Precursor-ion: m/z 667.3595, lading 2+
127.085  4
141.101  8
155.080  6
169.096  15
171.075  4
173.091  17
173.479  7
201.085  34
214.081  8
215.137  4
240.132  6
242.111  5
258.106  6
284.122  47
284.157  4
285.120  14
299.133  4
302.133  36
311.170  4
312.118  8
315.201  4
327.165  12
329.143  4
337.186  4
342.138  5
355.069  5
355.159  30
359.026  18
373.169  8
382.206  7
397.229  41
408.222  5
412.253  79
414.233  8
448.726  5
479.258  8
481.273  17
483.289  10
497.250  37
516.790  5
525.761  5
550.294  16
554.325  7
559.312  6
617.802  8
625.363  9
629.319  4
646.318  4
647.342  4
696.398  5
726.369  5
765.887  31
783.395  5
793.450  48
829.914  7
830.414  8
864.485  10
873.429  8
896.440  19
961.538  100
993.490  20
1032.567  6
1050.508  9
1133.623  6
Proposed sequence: AETAPAPAAAAPPAK
Certainty: near certain
Chemical formula: C59H96N16O19; Theoretical neutral mass: 1332.7038 Da; Mass error: +0.5 ppm; Bond coverage: 11 of 14; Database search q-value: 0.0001; Protein match: Histone H1 (ROHU_018001, A0A498N6P7)
Annotated peaks:
mz,ion
141.101,int AP-CO
169.096,int AP
173.091,a2
201.085,b2
240.132,int APA
284.122,b3-H2O
302.133,b3
311.170,int APAA
315.201,y3
337.186,int APAP
355.159,b4-H2O
373.169,b4
382.206,int PAAAA
397.229,y9(2+)
408.222,int PAPAA
412.253,y4
479.258,int PAPAAA
481.273,y11(2+)
483.289,y5
516.790,y12(2+)
554.325,y6
625.363,y7
696.398,y8
793.450,y9
864.485,y10
961.538,y11
1032.567,y12
1133.623,y13

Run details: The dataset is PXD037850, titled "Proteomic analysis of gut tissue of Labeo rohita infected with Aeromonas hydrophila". The sample analysed here came from Labeo rohita. The peptides result from digestion with trypsin. Instrument: Orbitrap Fusion; fragmentation: HCD.